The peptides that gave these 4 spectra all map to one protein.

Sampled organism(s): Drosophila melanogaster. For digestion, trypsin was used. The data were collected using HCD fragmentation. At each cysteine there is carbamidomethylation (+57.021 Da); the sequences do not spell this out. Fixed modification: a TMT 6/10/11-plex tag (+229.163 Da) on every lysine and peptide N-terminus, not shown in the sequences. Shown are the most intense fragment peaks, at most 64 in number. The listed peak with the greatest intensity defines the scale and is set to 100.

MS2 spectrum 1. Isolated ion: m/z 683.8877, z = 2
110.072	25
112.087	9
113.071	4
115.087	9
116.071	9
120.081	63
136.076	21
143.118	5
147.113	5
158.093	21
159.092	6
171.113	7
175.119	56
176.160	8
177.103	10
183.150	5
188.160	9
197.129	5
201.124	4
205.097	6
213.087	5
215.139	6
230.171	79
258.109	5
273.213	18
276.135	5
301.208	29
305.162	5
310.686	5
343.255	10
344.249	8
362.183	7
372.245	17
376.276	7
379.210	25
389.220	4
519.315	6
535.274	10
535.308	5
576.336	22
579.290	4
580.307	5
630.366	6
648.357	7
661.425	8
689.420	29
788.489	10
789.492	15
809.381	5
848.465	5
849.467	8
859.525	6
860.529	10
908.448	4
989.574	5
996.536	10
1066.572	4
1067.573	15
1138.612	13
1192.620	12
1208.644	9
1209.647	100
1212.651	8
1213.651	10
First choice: AAFGLVAEGFR, 99%
Fragment ions: y1 175.119, y3 379.210, y5 579.290, y8 848.465, y10 1066.572, b1 301.208, b2 372.245, b3 519.315, b4 576.336, b5 689.420, b6 788.489, b7 859.525, y1-NH3 158.093, y2-NH3 305.162, y3-NH3 362.183, a1 273.213, a2 344.249, a5 661.425, internal AEG 258.109, internal AFG 276.135, internal AFGL 389.220, immonium R-NH3 112.087, immonium F 120.081, cleaved tag 230.171

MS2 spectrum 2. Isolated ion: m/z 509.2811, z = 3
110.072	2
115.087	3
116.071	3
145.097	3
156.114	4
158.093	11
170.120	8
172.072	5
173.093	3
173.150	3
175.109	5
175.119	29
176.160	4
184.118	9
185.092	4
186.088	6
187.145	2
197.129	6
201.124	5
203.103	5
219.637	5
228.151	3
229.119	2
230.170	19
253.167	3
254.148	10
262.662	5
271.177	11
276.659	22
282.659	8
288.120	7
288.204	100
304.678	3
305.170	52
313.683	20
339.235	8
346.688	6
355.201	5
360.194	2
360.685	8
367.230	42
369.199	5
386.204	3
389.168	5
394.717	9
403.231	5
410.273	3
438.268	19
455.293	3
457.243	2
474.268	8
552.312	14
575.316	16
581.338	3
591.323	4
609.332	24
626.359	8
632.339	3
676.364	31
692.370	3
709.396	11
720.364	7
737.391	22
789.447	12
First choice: HANGQITTADLR, 99%
Fragment ions: y1 175.119, y2 288.204, y3 403.231, y4 474.268, y5 575.316, y6 676.364, y7 789.447, b1 367.230, b1^2+ 184.118, b2 438.268, b2^2+ 219.637, b3 552.312, b3^2+ 276.659, b4 609.332, b4^2+ 305.170, b5 737.391, b5^2+ 369.199, y1-NH3 158.093, y2-NH3 271.177, y3-NH3 386.204, y4-NH3 457.243, b4-H2O 591.323, b5-NH3 720.364, b5-H2O^2+ 360.194, b5-NH3^2+ 360.685, a1 339.235, a2 410.273, a4 581.338, a5 709.396, internal TA-CO 145.097, internal NG 172.072, internal TA 173.093, internal TT-CO 175.109, internal TT-H2O 185.092, internal AN 186.088, internal DL-CO 201.124, internal TT 203.103, internal DL 229.119, internal TAD 288.120, internal TTAD 389.168, immonium H 110.072, cleaved tag 230.170

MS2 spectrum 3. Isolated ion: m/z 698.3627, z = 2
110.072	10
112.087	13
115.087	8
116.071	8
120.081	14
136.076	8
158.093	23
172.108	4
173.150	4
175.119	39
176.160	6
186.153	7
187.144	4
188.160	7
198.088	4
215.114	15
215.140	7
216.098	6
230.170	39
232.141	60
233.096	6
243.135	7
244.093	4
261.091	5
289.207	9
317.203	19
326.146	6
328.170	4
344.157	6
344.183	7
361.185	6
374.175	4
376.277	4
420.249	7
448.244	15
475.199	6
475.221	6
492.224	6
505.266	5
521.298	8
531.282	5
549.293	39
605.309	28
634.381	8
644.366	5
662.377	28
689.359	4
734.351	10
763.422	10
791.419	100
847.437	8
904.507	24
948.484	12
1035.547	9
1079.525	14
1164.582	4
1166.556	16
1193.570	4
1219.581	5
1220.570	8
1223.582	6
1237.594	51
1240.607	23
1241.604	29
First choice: SMTIEIMEGR, 99%
Fragment ions: y1 175.119, y2 232.141, y3 361.185, y4 492.224, y5 605.309, y6 734.351, y7 847.437, y8 948.484, y9 1079.525, b1 317.203, b2 448.244, b3 549.293, b4 662.377, b5 791.419, b6 904.507, b7 1035.547, b8 1164.582, y1-NH3 158.093, y2-NH3 215.114, y3-NH3 344.157, y4-NH3 475.199, b3-H2O 531.282, b4-H2O 644.366, a1 289.207, a2 420.249, a3 521.298, a4 634.381, a5 763.422, parent-H2O^2+ 689.359, internal TI-CO 187.144, internal TI 215.140, internal MT 233.096, internal IE 243.135, internal ME 261.091, internal TIE 344.183, internal EIM 374.175, internal MTIE 475.221, immonium R-NH3 112.087, cleaved tag 230.170

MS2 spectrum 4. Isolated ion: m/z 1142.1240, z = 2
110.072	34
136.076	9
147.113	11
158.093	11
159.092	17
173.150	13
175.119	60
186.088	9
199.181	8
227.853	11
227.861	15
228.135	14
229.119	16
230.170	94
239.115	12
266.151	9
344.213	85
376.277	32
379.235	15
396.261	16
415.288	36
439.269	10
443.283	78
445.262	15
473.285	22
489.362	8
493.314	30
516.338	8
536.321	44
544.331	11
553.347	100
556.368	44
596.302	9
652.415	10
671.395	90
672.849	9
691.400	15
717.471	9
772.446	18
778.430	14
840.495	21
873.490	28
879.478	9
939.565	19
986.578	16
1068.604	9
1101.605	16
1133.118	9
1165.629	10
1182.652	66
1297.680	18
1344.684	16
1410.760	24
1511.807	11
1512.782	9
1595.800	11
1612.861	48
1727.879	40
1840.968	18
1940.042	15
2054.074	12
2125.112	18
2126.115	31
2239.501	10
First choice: NVIDTTLDNEVSTVPPAIR, 99%
Fragment ions: y1 175.119, y5 553.347, y6 652.415, y8 840.495, y9 939.565, y10 1068.604, y11 1182.652, y12 1297.680, y13 1410.760, y14 1511.807, y15 1612.861, y16 1727.879, y17 1840.968, y18 1940.042, b1 344.213, b2 443.283, b3 556.368, b4 671.395, b5 772.446, b6 873.490, b7 986.578, b8 1101.605, b10 1344.684, y1-NH3 158.093, y4-NH3 439.269, y5-NH3 536.321, y11-NH3 1165.629, b12-H2O 1512.782, a2 415.288, parent-H2O^2+ 1133.118, internal ID 229.119, internal PPA 266.151, internal PPAI 379.235, cleaved tag 230.170

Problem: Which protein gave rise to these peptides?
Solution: Succinate dehydrogenase [ubiquinone] flavoprotein subunit, mitochondrial (SdhA, Q94523).

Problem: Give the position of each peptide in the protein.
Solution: AAFGLVAEGFR (73-83), SMTIEIMEGR (343-352), HANGQITTADLR (499-510), NVIDTTLDNEVSTVPPAIR (641-659).

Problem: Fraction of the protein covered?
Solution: 52 of 661 amino acid residues (8%).